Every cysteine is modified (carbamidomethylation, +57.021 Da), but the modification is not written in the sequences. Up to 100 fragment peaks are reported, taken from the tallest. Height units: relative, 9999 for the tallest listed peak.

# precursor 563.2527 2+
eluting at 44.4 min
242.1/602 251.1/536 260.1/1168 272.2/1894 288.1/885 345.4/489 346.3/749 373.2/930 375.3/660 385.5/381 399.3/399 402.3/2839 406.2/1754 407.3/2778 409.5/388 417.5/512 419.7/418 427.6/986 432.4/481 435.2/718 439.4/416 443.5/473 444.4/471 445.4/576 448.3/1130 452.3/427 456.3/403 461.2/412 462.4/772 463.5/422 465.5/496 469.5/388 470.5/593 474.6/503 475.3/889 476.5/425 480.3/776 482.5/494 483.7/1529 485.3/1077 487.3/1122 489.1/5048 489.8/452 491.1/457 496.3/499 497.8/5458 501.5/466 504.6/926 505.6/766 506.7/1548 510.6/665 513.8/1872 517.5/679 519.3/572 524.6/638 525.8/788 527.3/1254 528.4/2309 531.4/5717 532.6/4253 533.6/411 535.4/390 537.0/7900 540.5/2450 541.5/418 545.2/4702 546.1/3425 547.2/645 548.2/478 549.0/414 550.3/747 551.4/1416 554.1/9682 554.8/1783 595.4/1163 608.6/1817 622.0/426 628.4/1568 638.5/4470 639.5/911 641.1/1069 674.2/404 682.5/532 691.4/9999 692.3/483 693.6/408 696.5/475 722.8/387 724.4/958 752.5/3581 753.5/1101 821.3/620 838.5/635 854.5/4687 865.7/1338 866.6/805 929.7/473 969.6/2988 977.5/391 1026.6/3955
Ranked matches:
* VGDYCENRI | 99%
Chemical formula: C46H72N14O17S | Theoretical neutral mass: 1124.4921 Da | Precursor mass error: -1.1 ppm | Matched intensity: 39% | Bonds covered: 8 of 8 | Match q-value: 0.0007 | From protein: Para-aminobenzoate synthase component II (pabA, A0A0H3K6Q7) | Position in protein: 189-197 | Protein's organism: Staphylococcus aureus | Measured neutral mass: 1124.491 Da | Stretches of unproven order: none
Fragment ions: b3 at 272.2 | y3 at 402.3 | a4 at 407.3 | y7^2 at 485.3 | b8^2 at 497.8 | y8^2 at 513.8 | y4 at 531.4 | precursor-18^2 at 554.1 | b5 at 595.4 | y5 at 691.4 | y5 M+1 at 692.3 | b6 at 724.4 | b7-17 at 821.3 | b7 at 838.5 | y6 at 854.5 | y7 at 969.6 | b8-17 at 977.5 | y8 at 1026.6

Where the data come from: Species sampled: Staphylococcus aureus subsp. aureus str. Newman. Protein digestion was performed with trypsin. Tandem mass spectra were obtained by CID. Fragment m/z values are accurate only to about 0.5.